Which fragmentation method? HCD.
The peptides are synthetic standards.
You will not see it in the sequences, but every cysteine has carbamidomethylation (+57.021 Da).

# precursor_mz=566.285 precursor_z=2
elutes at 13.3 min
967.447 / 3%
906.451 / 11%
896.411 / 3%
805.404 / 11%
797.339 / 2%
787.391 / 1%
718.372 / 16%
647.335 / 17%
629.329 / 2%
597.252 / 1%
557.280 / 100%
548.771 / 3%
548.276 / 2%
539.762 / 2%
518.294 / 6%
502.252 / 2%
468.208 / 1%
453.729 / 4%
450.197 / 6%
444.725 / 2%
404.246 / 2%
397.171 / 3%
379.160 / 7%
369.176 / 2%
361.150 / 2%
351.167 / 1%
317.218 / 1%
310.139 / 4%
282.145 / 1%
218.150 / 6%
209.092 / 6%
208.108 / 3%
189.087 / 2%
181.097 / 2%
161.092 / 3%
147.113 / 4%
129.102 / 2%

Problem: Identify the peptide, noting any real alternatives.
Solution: QPTSAENSVAK
ID confidence: firm
Not ruled out: none found

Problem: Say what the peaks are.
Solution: 129.102 is y1-H2O; 147.113 is y1; 161.092 is internal TS-CO; 189.087 is internal TS; 208.108 is b2-H2O; 209.092 is b2-NH3; 218.150 is y2; 310.139 is b3-NH3; 317.218 is y3; 397.171 is b4-NH3; 404.246 is y4; 444.725 is y9-H2O^2+; 453.729 is y9^2+; 468.208 is b5-NH3; 502.252 is y10^2+; 518.294 is y5; 557.280 is precursor-H2O^2+; 597.252 is b6-NH3; 629.329 is y6-H2O; 647.335 is y6; 718.372 is y7; 787.391 is y8-H2O; 797.339 is b8-H2O; 805.404 is y8; 896.411 is b9-H2O; 906.451 is y9; 967.447 is b10-H2O

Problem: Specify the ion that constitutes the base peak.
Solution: It is precursor-H2O^2+ at m/z 557.280: the whole peptide after loss of water.

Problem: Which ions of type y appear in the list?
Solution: y1, y2, y3, y4, y5, y6, y7, y8, y9 and y10.

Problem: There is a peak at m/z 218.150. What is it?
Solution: Peak at m/z 218.150, assigned y2: the last 2 residues (AK), charge 1+.